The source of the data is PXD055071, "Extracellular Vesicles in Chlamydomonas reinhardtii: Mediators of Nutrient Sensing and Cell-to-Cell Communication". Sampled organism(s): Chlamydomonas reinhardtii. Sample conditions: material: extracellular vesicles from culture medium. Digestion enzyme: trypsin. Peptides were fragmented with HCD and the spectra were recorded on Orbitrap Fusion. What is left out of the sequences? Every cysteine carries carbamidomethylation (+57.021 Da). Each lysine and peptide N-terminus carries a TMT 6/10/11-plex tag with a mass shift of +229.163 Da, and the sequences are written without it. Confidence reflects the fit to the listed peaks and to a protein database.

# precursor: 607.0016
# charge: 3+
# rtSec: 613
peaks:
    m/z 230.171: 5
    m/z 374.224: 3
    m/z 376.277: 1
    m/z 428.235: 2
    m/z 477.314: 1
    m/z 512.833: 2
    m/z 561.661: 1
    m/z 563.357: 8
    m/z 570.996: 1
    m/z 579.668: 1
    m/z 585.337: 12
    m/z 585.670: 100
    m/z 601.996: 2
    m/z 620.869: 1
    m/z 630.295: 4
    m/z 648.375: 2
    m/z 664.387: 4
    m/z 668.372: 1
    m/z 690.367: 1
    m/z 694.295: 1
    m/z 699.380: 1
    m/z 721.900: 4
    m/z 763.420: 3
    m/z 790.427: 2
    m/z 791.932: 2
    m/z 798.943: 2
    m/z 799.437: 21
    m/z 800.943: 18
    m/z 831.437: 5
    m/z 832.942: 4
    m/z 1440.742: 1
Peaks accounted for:
376.28: y1 +K
477.31: y4^2 +GYK
512.83: y5^2 +A
563.36: y6^2 +T
620.87: y7^2 +D
664.39: y8^2 +S
721.90: y9^2 +D
694.30: b4
428.24: b2-CH4SO
630.30: b4-CH4SO
585.67: p-CH4SO^3
230.17: cleaved tag
Proposed peptides:
#1 M[+15.9949]DSDTAGYKK (90%)
Modified residues: oxidation on M1
Elemental formula: C70[13C]12H134N15[15N]3O25S
Theoretical neutral mass: 1817.9802 Da
Mass error: +1.5 ppm
Bond coverage: 7 of 9
Residues whose order the peaks leave open: G7-K9